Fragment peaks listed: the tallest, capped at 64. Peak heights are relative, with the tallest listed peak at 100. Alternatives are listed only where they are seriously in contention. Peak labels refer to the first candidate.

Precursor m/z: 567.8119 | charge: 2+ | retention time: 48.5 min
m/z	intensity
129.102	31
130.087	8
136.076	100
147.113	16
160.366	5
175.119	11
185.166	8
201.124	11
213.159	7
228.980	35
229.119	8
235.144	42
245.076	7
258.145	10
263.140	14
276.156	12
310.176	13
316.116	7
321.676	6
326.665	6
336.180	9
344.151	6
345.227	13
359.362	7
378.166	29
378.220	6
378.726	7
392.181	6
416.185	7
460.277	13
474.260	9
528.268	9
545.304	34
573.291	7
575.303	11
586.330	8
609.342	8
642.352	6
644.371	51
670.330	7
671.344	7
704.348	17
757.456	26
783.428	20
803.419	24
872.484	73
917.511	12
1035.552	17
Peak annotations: 136.076 = imm Y, 175.119 = y1, 185.166 = internal-IV-CO, 201.124 = internal-DI-CO, 213.159 = internal-IV, 229.119 = internal-DI, 235.144 = a2, 263.140 = b2, 345.227 = y3, 378.166 = b3, 392.181 = internal-YDI, 474.260 = y4, 545.304 = y5, 644.371 = y6, 757.456 = y7, 872.484 = y8, 1035.552 = y9
Assignment: VYDIVAEGLR
Confidence in the match: 99%
Also possible: none
Modifications: none; Elemental formula: C51H83N13O16; Error: +1.0 ppm; Bonds covered: 8 of 9; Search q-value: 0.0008; Order not fixed by the main ion series: G8-L9

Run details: Experimental condition: organism: Metallosphaera javensis and Candidatus Micrarchaeota ARM-1; material: whole cells; treatment: co-culture with symbiont ARM-1. Proteins were subjected to digestion with trypsin. These are HCD spectra acquired on Orbitrap Exploris 480.